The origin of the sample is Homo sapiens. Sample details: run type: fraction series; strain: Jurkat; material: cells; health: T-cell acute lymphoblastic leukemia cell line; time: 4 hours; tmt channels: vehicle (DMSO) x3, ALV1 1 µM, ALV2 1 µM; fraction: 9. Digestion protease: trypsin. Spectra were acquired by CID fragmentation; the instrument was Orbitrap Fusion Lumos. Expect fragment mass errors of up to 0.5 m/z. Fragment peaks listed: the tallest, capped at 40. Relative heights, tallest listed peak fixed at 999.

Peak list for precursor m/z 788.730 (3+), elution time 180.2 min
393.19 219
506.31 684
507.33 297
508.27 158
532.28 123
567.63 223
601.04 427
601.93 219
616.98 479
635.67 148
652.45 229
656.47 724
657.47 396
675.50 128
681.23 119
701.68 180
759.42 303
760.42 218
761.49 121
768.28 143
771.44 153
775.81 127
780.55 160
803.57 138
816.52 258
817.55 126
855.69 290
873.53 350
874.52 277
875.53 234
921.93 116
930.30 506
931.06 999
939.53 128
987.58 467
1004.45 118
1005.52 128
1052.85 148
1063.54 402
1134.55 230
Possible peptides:
1) [+229.1629]-LALEPGENFC[+57.0215]MGGPGVIMSR | 0.90
PTMs: a TMT 6/10/11-plex tag on the N-terminus and carbamidomethylation on C10 | Calculated mass: 2363.1639 Da | Explained intensity: 39% | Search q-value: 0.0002 | Observed mass: 2363.168 Da | Order taken from the database: L1-E7, N8-F9, P14-V16, M18-R20
Peak assignments:
393.19 219 y_3
506.31 684 y_4
507.33 297 y_4 isotope
508.27 158 ?
532.28 123 ?
567.63 223 ?
601.04 427 b_9 2+
601.93 219 ?
616.98 479 ?
635.67 148 ?
652.45 229 ?
656.47 724 b_4 or y_12 2+
657.47 396 ?
675.50 128 ?
681.23 119 ?
701.68 180 ?
759.42 303 y_7
760.42 218 ?
761.49 121 ?
768.28 143 ?
771.44 153 ?
775.81 127 ?
780.55 160 ?
803.57 138 b_13 2+
816.52 258 y_8
817.55 126 y_8 isotope
855.69 290 ?
873.53 350 y_9
874.52 277 ?
875.53 234 ?
921.93 116 ?
930.30 506 b_16 2+
931.06 999 ?
939.53 128 b_7
987.58 467 ?
1004.45 118 y_10
1005.52 128 ?
1052.85 148 ?
1063.54 402 ?
1134.55 230 ?